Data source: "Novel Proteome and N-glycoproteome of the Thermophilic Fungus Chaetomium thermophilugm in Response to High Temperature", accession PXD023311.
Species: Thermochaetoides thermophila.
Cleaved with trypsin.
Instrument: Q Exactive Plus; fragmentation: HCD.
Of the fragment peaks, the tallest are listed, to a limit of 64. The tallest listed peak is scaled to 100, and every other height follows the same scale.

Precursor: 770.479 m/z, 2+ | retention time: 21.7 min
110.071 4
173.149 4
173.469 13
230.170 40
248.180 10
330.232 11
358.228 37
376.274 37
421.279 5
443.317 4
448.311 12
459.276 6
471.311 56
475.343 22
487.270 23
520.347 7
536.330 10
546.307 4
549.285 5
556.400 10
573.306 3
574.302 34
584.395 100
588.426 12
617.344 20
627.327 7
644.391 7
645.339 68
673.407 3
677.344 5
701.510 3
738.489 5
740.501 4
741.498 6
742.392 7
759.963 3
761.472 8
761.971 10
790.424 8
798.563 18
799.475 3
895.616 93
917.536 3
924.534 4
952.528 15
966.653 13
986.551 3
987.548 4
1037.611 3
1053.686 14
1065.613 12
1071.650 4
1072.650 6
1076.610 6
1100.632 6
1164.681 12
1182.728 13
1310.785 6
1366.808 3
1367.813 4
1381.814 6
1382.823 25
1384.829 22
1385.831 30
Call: [TMT6plex]-QESAPPLLVK[TMT6plex]
Reliability: confident
Modified residues: a TMT 6/10/11-plex tag on the N-terminus and a TMT 6/10/11-plex tag on K10; Elemental formula: C65[13C]8H124N14[15N]2O19; Calculated mass: 1538.9438 Da; Cleavages seen: 9 of 9; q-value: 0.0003; Protein match: Multifunctional tryptophan biosynthesis protein (CTHT_0070860, G0SFH6); Position in protein: 522-531; Order not fixed by the main ion series: none
Peak identities: 895.616 (y6); 645.339 (b4); 230.170 (tag ion); 376.274 (y1); 358.228 (b1); 574.302 (b3); 487.270 (b2); 475.343 (y2); 617.344 (a4); 798.563 (y5); 952.528 (b7); 1053.686 (y8); 966.653 (y7); 1182.728 (y9); 1164.681 (b9); 1065.613 (b8); 588.426 (y3); 448.311 (y6(2+)); 330.232 (a1); 761.971 (prec-NH3(2+)); 761.472 (prec-H2O(2+)); 742.392 (b5); 520.347 (PPLLV internal); 627.327 (b4-H2O); 459.276 (a2); 421.279 (PPLL internal); 546.307 (a3); 924.534 (a7); 701.510 (y4); 1037.611 (a8)